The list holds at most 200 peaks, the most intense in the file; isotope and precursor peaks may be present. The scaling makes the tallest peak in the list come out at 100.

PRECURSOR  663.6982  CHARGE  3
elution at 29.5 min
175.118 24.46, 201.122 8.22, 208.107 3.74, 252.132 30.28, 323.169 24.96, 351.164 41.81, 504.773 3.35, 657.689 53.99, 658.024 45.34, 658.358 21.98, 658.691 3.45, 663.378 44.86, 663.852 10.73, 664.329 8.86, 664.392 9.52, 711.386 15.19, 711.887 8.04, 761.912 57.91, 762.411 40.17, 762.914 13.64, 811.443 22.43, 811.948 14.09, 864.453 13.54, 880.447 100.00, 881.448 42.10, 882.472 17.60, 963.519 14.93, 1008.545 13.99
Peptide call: QPAAVTGTVGVKPTYGTVSR [90%]
Precursor mass error: +1.8 ppm
Measured neutral mass: 1988.073 Da
Order taken from the database: Q1-A4, G7-G10, P13-V18
Matched peaks: 175.118 y1, 201.122 VT internal, 208.107 b2-H2O, 351.164 b4-NH3, 504.773 y9^2+, 657.689 precursor-H2O^3+, 658.024 precursor-H2O^3+ M+1, 658.358 precursor-H2O^3+ M+2, 658.691 precursor-H2O^3+ M+3, 711.386 y14^2+, 711.887 y14^2+ M+1, 761.912 y15^2+, 762.411 y15^2+ M+1, 762.914 y15^2+ M+2, 811.443 y16^2+, 811.948 y16^2+ M+1, 864.453 b18^2+, 880.447 y8, 881.448 y8 M+1, 882.472 b10, 963.519 b11-H2O, 1008.545 y9

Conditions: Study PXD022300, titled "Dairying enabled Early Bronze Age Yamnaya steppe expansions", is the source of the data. Sample conditions: organism: Homo sapiens; material: dental calculus (ancient). The protease used was trypsin. Source instrument: Q Exactive HF.